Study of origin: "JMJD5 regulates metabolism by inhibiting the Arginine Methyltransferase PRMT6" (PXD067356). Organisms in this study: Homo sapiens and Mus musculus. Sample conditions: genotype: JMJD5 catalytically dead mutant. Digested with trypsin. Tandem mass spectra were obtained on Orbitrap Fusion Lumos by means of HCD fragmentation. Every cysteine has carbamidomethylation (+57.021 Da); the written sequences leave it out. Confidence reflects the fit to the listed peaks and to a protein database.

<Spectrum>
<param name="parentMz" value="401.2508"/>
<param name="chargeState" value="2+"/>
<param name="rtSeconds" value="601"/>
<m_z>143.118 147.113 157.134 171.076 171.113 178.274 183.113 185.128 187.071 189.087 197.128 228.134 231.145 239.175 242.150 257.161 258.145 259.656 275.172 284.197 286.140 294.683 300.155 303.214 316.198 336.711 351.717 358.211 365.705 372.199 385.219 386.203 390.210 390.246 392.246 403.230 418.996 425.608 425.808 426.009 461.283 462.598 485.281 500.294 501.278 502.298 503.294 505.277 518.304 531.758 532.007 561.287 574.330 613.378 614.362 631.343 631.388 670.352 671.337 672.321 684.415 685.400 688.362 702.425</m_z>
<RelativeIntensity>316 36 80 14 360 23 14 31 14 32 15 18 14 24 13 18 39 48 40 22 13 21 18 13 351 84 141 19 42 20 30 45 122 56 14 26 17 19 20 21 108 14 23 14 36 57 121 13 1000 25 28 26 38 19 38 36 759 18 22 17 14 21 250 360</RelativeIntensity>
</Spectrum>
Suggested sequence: VALGASRK (0.50); VAIGASRK (0.50)
Neutral mass: 800.487 Da
What each peak is for the first candidate: 518.304 [y5], 631.388 [y6], 171.113 [b2], 702.425 [y7], 316.198 [y6^2], 143.118 [a2], 351.717 [y7^2], 461.283 [y4], 157.134 [int(AL-28)], 390.246 [y3], 259.656 [y5^2], 614.362 [y6-17], 501.278 [y5-17], 147.113 [y1], 185.128 [int(AL)], 284.197 [b3], 685.400 [y7-17], 372.199 [int(GASR)], 613.378 [y6-18], 500.294 [y5-18], 231.145 [y4^2], 392.246 [prec-18^2], 684.415 [y7-18], 242.150 [int(ALG)], 303.214 [y2]